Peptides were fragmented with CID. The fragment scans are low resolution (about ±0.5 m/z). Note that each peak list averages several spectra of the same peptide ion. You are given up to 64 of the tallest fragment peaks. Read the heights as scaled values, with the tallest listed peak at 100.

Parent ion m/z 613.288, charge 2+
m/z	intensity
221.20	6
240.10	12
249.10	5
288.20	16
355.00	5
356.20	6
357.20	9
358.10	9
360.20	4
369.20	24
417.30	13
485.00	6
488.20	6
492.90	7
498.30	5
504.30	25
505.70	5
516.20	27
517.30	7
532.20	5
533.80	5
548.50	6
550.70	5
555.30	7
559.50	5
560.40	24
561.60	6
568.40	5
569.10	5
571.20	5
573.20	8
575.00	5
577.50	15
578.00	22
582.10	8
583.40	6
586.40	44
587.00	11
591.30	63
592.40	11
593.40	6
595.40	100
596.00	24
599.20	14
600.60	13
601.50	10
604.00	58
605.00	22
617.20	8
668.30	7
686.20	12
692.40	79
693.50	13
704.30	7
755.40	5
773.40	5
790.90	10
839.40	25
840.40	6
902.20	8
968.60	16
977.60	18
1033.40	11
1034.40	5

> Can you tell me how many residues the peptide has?
The peptide is 10 residues long.

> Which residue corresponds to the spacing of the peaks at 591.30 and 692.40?
Gap: 101.10 | Match: threonine (T) | Residue mass: 101.05

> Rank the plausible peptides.
EQEFTSSELR, 0.99

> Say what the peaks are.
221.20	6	none
240.10	12	b2-H2O
249.10	5	none
288.20	16	y2
355.00	5	none
356.20	6	none
357.20	9	none
358.10	9	none
360.20	4	none
369.20	24	b3-H2O
417.30	13	y3
485.00	6	none
488.20	6	none
492.90	7	none
498.30	5	none
504.30	25	y4
505.70	5	none
516.20	27	b4-H2O
517.30	7	none
532.20	5	none
533.80	5	none
548.50	6	none
550.70	5	none
555.30	7	none
559.50	5	none
560.40	24	none
561.60	6	none
568.40	5	none
569.10	5	none
571.20	5	none
573.20	8	none
575.00	5	none
577.50	15	none
578.00	22	none
582.10	8	none
583.40	6	none
586.40	44	none
587.00	11	none
591.30	63	y5
592.40	11	y5 M+1
593.40	6	none
595.40	100	none
596.00	24	none
599.20	14	none
600.60	13	none
601.50	10	none
604.00	58	precursor-H2O 2+
605.00	22	none
617.20	8	b5-H2O
668.30	7	none
686.20	12	none
692.40	79	y6
693.50	13	y6 M+1
704.30	7	b6-H2O
755.40	5	none
773.40	5	none
790.90	10	none
839.40	25	y7
840.40	6	y7 M+1
902.20	8	none
968.60	16	y8
977.60	18	none
1033.40	11	b9-H2O
1034.40	5	none

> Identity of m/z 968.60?
Peak at m/z 968.60, assigned y8: the last 8 residues (EFTSSELR), charge 1+.

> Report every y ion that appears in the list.
y2, y3, y4, y5, y6, y7 and y8.

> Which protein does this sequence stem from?
Vitamin H transporter 1 (vht1, O13880), residues 63 to 72.